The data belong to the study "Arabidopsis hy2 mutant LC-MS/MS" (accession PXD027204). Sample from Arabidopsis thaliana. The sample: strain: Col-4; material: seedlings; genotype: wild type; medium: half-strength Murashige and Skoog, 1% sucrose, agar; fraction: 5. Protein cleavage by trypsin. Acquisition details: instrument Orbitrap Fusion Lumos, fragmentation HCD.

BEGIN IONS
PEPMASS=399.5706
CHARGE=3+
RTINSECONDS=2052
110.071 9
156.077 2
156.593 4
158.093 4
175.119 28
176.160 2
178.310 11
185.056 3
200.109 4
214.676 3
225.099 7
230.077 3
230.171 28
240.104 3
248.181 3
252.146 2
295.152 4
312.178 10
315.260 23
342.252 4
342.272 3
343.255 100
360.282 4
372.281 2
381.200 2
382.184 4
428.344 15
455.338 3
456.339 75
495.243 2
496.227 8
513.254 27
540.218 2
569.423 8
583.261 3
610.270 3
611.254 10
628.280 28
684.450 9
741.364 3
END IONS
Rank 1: [+229.1629]-IIIDSHNR (confidence 0.75)
Precursor neutral mass: 1195.690 Da
Assignments: imm(H) at 110.071, y1-NH3 at 158.093, y1 at 175.119, int. SH at 225.099, cleaved tag at 230.171, a1 at 315.260, b1 at 343.255, a2 at 428.344, b2 at 456.339, y4-H2O at 495.243, y4-NH3 at 496.227, y4 at 513.254, b3 at 569.423, y5-H2O at 610.270, y5-NH3 at 611.254, y5 at 628.280, b4 at 684.450, y6 at 741.364